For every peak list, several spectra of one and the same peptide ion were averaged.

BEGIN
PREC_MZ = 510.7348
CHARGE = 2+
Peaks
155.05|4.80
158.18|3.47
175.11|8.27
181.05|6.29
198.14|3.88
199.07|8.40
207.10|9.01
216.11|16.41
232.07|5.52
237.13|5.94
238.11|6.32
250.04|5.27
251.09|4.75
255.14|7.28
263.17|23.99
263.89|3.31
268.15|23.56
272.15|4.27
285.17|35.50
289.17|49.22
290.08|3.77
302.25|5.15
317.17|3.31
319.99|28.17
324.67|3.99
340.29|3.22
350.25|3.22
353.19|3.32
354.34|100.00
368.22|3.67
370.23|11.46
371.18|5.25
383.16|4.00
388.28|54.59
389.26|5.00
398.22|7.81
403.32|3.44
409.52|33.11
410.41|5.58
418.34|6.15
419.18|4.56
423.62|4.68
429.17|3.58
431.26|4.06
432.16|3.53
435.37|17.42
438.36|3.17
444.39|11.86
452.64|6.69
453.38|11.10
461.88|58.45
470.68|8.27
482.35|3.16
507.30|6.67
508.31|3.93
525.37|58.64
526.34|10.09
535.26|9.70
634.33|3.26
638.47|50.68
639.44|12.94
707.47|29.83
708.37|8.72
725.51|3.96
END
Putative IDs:
1. SQS(ph)LHVGGR (99%)
PTMs: phosphorylation on S3; Backbone bonds with an ion: 7 of 8
Explained peaks: 354.34 = y7-H3PO4(2+) | 525.37 = y5 | 461.88 = p-H3PO4(2+) | 388.28 = y4 | 638.47 = y6 | 289.17 = y3 | 285.17 = b3-H3PO4 | 707.47 = y7-H3PO4 | 319.99 = y6(2+) | 263.17 = y5(2+) | 268.15 = b5-H3PO4(2+) | 216.11 = b2 | 639.44 = y6 isotope | 370.23 = y4-H2O | 526.34 = y5 isotope | 535.26 = b5-H3PO4 | 708.37 = y7-H3PO4 isotope | 199.07 = b2-NH3 | 175.11 = y1 | 398.22 = b4-H3PO4 | 232.07 = y2 | 389.26 = y4 isotope | 272.15 = y3-NH3 | 383.16 = b3 | 198.14 = b2-H2O | 158.18 = y1-NH3 | 634.33 = b6-H3PO4

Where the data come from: Sample origin: Zea mays. Fragmented using HCD. The fragment scans are low resolution (about ±0.5 m/z).